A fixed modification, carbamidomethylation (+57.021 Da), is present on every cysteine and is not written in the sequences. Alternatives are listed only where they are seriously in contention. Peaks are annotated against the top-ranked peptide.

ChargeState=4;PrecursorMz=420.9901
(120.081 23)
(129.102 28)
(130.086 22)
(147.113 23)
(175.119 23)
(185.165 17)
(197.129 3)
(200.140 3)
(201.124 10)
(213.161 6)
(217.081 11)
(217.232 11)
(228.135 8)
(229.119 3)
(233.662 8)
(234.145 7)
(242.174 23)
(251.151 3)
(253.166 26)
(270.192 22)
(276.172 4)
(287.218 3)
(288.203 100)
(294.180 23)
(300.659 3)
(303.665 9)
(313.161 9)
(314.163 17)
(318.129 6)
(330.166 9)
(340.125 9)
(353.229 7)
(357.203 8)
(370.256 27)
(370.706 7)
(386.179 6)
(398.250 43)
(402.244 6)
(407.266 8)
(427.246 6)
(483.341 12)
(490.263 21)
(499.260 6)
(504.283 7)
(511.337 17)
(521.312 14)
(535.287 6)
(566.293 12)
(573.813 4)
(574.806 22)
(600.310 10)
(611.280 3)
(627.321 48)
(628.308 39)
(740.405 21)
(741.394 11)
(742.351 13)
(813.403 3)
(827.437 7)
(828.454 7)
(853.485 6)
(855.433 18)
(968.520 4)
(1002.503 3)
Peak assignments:
mz,ion
175.119,y1
288.203,y2
490.263,y4
627.321,y5
314.163,y5²⁺
740.405,y6
370.706,y6²⁺
853.485,y7
427.246,y7²⁺
968.520,y8
535.287,y9²⁺
270.192,b2
398.250,b3
511.337,b4
828.454,b7
253.166,b2-NH3
370.256,a3
483.341,a4
201.124,int. DL-CO
217.081,int. TD
229.119,int. DL
251.151,int. LH
318.129,int. TTD
330.166,int. TDL
340.125,int. HSD
Plausible peptides:
* IRQITTDLLHSDLR | 0.99
Mods: none | Monoisotopic mass: 1679.9319 Da | Mass error: -0.3 ppm | Cleavages seen: 11 of 13 | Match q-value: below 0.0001 | Source protein: ATP synthase gamma chain (atpG, P95788) | Species: Streptococcus mutans

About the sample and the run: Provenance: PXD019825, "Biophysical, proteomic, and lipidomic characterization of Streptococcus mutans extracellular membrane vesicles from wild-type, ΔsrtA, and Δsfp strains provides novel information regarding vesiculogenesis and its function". The sample comes from Streptococcus mutans serotype C. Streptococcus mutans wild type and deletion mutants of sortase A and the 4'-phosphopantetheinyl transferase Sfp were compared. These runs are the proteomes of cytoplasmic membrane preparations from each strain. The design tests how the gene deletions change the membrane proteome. For digestion, trypsin was used. The instrument used was Q Exactive HF.